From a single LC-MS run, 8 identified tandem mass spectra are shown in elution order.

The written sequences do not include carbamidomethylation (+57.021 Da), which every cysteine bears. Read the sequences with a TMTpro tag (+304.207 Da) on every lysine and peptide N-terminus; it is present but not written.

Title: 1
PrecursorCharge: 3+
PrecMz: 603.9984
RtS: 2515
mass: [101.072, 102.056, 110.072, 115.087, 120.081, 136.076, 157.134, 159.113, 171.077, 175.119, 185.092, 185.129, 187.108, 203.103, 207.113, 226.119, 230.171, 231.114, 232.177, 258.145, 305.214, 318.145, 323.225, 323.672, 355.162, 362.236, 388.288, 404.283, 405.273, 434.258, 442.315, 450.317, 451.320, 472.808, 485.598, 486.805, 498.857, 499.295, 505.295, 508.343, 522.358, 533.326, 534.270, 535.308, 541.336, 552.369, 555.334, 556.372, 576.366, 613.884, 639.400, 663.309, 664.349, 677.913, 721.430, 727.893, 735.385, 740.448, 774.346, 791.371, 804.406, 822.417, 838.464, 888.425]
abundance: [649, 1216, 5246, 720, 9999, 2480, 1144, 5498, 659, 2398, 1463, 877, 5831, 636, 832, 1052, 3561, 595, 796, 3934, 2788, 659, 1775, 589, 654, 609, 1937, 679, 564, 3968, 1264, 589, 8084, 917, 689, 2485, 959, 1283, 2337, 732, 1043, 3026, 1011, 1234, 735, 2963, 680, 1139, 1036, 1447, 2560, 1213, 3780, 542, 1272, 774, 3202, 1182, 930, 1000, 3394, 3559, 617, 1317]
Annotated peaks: 451.320 is y(1), 552.369 is y(2), 639.400 is y(3), 740.448 is y(4), 434.258 is b(1), 535.308 is b(2), 664.349 is b(3), 735.385 is b(4), 822.417 is b(5), 804.406 is b(5)-H2O, 102.056 is Imm-E, 120.081 is Imm-F, 305.214 is cleaved tag
Candidates, best first:
1. ETEASFTTSTK | 0.99
Molecular formula: C66[13C]14H130N14[15N]4O28; Share of listed intensity explained: 39%; Precursor neutral mass: 1808.973 Da

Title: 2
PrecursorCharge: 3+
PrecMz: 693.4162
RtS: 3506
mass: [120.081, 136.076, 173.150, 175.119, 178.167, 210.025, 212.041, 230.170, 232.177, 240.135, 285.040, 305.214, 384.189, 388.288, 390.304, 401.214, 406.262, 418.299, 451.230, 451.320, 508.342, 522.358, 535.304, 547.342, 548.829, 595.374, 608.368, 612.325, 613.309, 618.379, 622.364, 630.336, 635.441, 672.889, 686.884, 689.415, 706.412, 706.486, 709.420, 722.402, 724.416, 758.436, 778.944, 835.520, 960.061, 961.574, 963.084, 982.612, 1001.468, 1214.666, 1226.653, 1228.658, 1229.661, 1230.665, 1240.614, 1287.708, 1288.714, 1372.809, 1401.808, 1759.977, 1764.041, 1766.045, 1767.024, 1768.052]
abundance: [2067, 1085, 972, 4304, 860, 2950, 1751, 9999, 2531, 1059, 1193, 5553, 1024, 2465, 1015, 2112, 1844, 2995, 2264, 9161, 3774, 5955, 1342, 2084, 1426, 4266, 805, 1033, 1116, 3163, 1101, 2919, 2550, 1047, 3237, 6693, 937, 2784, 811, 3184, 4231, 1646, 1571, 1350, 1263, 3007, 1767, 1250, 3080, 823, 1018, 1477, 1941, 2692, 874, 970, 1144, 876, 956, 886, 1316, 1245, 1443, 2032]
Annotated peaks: 451.320 is y(1), 522.358 is y(2), 635.441 is y(3), 835.520 is y(5), 406.262 is b(1), 535.304 is b(2), 548.829 is b(4)++, 622.364 is b(5)++, 686.884 is b(6)++, 722.402 is b(7)++, 778.944 is b(8)++, 709.420 is int KEF, 120.081 is Imm-F, 305.214 is cleaved tag
Candidates, best first:
1. TEKEFEALAK | 0.99
Molecular formula: C76[13C]21H159N15[15N]6O27; Share of listed intensity explained: 28%; Precursor neutral mass: 2077.227 Da

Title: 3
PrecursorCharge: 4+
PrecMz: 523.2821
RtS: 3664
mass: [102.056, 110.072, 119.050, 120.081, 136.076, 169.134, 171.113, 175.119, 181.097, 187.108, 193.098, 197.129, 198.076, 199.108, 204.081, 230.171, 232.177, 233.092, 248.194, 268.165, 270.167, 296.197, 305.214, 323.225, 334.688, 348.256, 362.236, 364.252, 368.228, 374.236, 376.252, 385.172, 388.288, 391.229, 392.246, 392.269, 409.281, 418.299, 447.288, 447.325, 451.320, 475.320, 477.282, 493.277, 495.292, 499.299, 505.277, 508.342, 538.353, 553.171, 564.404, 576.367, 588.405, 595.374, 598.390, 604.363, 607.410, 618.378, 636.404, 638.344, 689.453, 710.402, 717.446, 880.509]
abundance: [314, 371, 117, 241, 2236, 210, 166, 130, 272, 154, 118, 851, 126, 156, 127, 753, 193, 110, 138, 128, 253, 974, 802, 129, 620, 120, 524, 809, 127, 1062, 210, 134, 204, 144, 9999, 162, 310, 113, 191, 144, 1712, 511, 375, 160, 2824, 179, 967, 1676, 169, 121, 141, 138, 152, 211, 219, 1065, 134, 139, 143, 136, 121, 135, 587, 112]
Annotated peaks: 451.320 is y(1), 538.353 is y(2), 595.374 is y(3), 710.402 is y(4), 362.236 is b(1), 475.320 is b(2), 604.363 is b(3), 717.446 is b(4), 880.509 is b(5), 447.325 is a(2), 576.367 is a(3), 689.453 is a(4), 385.172 is int PTAD, 102.056 is Imm-E, 136.076 is Imm-Y, 305.214 is cleaved tag
Candidates, best first:
1. GIELYCAPTADGSK | 0.99
Molecular formula: C79[13C]14H150N18[15N]4O29S; Share of listed intensity explained: 25%; Precursor neutral mass: 2089.099 Da

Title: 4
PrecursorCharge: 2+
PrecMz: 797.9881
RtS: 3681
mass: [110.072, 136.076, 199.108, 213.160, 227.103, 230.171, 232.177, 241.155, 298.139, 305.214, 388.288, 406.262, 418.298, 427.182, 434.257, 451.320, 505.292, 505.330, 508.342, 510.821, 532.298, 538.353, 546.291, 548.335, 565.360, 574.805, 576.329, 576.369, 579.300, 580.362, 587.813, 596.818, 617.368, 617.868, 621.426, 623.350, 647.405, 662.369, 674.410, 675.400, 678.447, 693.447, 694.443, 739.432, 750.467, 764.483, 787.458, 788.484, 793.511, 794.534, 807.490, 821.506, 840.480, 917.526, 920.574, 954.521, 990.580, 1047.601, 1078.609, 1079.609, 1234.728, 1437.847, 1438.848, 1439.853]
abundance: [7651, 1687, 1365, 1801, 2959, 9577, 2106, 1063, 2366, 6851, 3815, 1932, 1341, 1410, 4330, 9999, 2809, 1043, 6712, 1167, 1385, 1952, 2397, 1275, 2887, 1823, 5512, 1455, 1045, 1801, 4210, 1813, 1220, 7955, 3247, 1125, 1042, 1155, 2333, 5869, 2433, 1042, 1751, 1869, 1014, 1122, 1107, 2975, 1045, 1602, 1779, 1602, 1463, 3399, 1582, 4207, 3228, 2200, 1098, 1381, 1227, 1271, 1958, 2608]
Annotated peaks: 451.320 is y(1), 565.360 is y(2), 678.447 is y(3), 807.490 is y(4), 920.574 is y(5), 434.257 is b(1), 505.292 is b(2), 576.329 is b(3), 675.400 is b(4), 788.484 is b(5), 917.526 is b(6), 406.262 is a(1), 548.335 is a(3), 647.405 is a(4), 305.214 is cleaved tag
Candidates, best first:
1. EAAVLELNK | 0.99
Molecular formula: C59[13C]14H125N13[15N]4O21; Share of listed intensity explained: 32%; Precursor neutral mass: 1593.962 Da
Probably mixed in: TVAYTNHTVLPEALEK, 3+, precursor 798.79. Ions: 505.330 is b(2), 576.369 is b(3), 580.362 is y(2), 693.447 is y(3), 739.432 is b(4), 764.483 is y(4), 840.480 is b(5), 954.521 is b(6), 990.580 is y(6)

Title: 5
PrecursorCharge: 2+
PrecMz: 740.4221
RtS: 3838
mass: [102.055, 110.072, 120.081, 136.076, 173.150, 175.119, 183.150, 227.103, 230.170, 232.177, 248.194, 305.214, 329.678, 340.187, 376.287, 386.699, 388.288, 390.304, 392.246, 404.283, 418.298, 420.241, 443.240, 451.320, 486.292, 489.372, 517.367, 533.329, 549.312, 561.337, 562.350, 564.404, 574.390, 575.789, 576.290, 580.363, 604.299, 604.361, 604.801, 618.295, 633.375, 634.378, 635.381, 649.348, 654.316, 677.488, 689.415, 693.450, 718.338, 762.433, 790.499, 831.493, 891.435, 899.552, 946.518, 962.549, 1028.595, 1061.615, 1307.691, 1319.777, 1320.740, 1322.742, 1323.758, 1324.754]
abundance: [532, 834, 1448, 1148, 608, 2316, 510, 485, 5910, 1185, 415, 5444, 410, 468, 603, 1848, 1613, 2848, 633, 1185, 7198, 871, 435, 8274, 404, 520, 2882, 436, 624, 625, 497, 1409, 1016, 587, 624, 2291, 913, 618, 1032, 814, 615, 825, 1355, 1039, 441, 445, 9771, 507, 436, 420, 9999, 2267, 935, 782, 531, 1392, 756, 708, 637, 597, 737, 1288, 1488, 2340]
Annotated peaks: 175.119 is y(1), 831.493 is y(7), 946.518 is y(8), 392.246 is b(1), 649.348 is b(4), 762.433 is b(5), 102.055 is Imm-E, 305.214 is cleaved tag
Candidates, best first:
1. SAADLTTVLER | 0.90
Molecular formula: C57[13C]7H111N15[15N]2O22; Share of listed intensity explained: 13%; Precursor neutral mass: 1478.830 Da

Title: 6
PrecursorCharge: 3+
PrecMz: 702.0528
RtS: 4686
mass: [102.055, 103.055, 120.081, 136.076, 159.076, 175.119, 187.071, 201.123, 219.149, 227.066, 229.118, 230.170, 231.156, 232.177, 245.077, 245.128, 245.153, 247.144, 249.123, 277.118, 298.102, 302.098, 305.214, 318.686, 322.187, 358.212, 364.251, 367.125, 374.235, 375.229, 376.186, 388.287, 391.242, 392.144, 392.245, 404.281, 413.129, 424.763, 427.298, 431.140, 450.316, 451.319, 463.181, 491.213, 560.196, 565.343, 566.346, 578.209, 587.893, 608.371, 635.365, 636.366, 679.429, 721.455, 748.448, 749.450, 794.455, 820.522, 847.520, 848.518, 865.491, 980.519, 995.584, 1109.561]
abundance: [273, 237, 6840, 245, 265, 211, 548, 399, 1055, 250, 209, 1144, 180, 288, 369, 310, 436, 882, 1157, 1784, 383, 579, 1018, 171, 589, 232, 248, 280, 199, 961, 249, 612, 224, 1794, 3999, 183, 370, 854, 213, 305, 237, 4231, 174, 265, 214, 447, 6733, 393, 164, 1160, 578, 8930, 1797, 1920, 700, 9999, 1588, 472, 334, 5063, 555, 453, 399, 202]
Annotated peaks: 451.319 is y(1), 566.346 is y(2), 679.429 is y(3), 794.455 is y(4), 865.491 is y(5), 980.519 is y(6), 1109.561 is y(7), 392.245 is b(1), 636.366 is b(3), 749.450 is b(4), 848.518 is b(5), 995.584 is b(6), 364.251 is a(1), 608.371 is a(3), 721.455 is a(4), 820.522 is a(5), 159.076 is int DA-CO, 187.071 is int DA, 201.123 is int DI-CO, 219.149 is int VF-CO, 227.066 is int ED-H2O, 229.118 is int DI, 245.077 is int ED, 245.128 is int PF, 247.144 is int VF, 249.123 is int FE-CO, 277.118 is int FE, 302.098 is int DAD, 358.212 is int PFI, 376.186 is int VFE, 392.144 is int FED, 431.140 is int EDAD, 463.181 is int FEDA, 491.213 is int VFED, 102.055 is Imm-E, 120.081 is Imm-F, 305.214 is cleaved tag
Candidates, best first:
1. SPFIVFEDADIDK | 0.99
Molecular formula: C85[13C]14H152N16[15N]4O29; Share of listed intensity explained: 86%; Precursor neutral mass: 2103.137 Da

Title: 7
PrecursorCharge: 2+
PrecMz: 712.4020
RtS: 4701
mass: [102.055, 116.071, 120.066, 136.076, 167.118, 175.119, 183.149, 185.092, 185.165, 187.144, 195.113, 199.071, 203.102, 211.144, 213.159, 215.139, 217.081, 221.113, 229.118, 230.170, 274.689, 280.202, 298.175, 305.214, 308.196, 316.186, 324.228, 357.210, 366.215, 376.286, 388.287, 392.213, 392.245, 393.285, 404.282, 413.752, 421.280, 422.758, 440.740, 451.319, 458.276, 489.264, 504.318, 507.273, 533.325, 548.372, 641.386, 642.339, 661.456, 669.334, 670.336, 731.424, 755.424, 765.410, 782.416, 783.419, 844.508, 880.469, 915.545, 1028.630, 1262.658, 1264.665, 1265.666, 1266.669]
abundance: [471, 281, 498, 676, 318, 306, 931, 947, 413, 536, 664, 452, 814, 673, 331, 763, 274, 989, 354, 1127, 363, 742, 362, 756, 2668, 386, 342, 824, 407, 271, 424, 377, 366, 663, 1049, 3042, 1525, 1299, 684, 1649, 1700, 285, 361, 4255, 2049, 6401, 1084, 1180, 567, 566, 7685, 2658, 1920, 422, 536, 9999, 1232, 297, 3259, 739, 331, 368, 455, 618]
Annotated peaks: 120.066 is y(1), 221.113 is y(2), 641.386 is y(6), 392.245 is b(1), 507.273 is b(2), 670.336 is b(3), 783.419 is b(4), 880.469 is b(5), 102.055 is y(1)-H2O, 203.102 is y(2)-H2O, 316.186 is y(3)-H2O, 489.264 is b(2)-H2O, 765.410 is b(4)-H2O, 642.339 is a(3), 755.424 is a(4), 308.196 is int LPP, 324.228 is int PIL, 421.280 is int LPPI, 136.076 is Imm-Y, 305.214 is cleaved tag
Candidates, best first:
1. SDYLPPILTT | 0.99
Molecular formula: C60[13C]7H107N11[15N]2O20; Share of listed intensity explained: 46%; Precursor neutral mass: 1422.789 Da
Probably mixed in: VEPTLALVESELPK, 3+, precursor 711.76. Ions: 451.319 is y(1), 533.325 is b(2), 548.372 is y(2), 661.456 is y(3), 731.424 is b(4), 844.508 is b(5), 915.545 is b(6), 1028.630 is b(7)

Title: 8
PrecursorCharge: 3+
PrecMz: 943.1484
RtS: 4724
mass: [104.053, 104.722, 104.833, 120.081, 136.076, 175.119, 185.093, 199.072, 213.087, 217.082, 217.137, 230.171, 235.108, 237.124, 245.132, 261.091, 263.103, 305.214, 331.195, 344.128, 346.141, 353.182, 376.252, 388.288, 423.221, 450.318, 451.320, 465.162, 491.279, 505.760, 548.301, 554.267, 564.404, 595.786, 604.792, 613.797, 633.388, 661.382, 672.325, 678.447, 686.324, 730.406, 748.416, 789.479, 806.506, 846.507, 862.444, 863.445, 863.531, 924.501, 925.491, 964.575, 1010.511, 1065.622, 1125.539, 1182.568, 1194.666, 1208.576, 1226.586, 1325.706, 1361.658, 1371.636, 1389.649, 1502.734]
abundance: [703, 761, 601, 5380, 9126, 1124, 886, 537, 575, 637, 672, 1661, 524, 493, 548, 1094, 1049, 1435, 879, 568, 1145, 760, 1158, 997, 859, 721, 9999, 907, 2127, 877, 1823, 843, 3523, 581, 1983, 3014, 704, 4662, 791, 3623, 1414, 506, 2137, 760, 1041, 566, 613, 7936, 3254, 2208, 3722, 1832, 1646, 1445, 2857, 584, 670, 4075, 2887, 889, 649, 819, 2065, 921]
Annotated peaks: 451.320 is y(1), 564.404 is y(2), 678.447 is y(3), 806.506 is y(4), 863.531 is y(5), 964.575 is y(6), 1065.622 is y(7), 1194.666 is y(8), 1325.706 is y(9), 376.252 is b(1), 491.279 is b(2), 548.301 is b(3), 661.382 is b(4), 748.416 is b(5), 863.445 is b(6), 1010.511 is b(7), 1125.539 is b(8), 1226.586 is b(9), 1389.649 is b(10), 1502.734 is b(11), 789.479 is y(4)-NH3, 846.507 is y(5)-NH3, 730.406 is b(5)-H2O, 1208.576 is b(9)-H2O, 1371.636 is b(10)-H2O, 633.388 is a(4), 1361.658 is a(10), 199.072 is int DT-H2O, 217.082 is int DT, 217.137 is int IM-CO, 235.108 is int DF-CO, 245.132 is int IM, 261.091 is int ME, 263.103 is int DF, 465.162 is int SDFD, 104.053 is Imm-M, 120.081 is Imm-F, 136.076 is Imm-Y, 305.214 is cleaved tag
Candidates, best first:
1. ADGLSDFDTYIMETTGQNLK | 0.99
Molecular formula: C111[13C]14H197N25[15N]4O42S; Share of listed intensity explained: 75%; Precursor neutral mass: 2826.423 Da

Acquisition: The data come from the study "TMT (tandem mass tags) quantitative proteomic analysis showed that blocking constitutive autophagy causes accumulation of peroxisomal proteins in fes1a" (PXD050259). The sample derives from Arabidopsis thaliana. Sample details: material: seedlings; medium: MS solid medium. The digestion used trypsin. Fragment spectra were generated by HCD and measured on Q Exactive HF.